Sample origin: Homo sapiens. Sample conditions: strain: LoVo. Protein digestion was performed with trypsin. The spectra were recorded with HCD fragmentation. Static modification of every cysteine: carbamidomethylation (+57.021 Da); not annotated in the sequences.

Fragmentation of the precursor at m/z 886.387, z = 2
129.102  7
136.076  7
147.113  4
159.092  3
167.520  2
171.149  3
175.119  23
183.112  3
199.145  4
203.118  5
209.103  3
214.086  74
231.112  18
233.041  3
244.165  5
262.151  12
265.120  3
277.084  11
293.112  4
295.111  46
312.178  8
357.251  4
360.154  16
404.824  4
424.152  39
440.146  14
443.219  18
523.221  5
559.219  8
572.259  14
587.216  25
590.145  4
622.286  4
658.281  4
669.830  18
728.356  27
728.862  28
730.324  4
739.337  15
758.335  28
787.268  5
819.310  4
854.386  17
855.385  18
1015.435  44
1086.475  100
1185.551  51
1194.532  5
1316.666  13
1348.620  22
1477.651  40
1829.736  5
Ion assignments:
1086.475 → y_8
1185.551 → y_9
295.111 → b_2
1015.435 → y_7
1477.651 → y_11
424.152 → b_3
758.335 → y_5
587.216 → b_4
175.119 → y_1
1348.620 → y_10
443.219 → y_3
231.112 → b_2-CH4SO
854.386 → precursor-CH4SO++
360.154 → b_3-CH4SO
739.337 → y_11++
572.259 → y_4
440.146 → int. M[Oxidation]EY
277.084 → int. M[Oxidation]E
312.178 → y_2
559.219 → a_4
136.076 → imm Y
523.221 → b_4-CH4SO
622.286 → b_5-CH4SO
730.324 → y_11-H2O++
293.112 → int. EY
159.092 → imm W
265.120 → int. EY-CO
Putative peptide: FM[Oxidation]EYVAEQWEMHR - almost certain
Mods: oxidation on M2; Formula: C79H110N20O23S2; Theoretical neutral mass: 1770.7494 Da; Matched intensity: 69%; Bond coverage: 10 of 12; Organism: Homo sapiens; Residues the ladder does not order: F1-M2, E7-Q8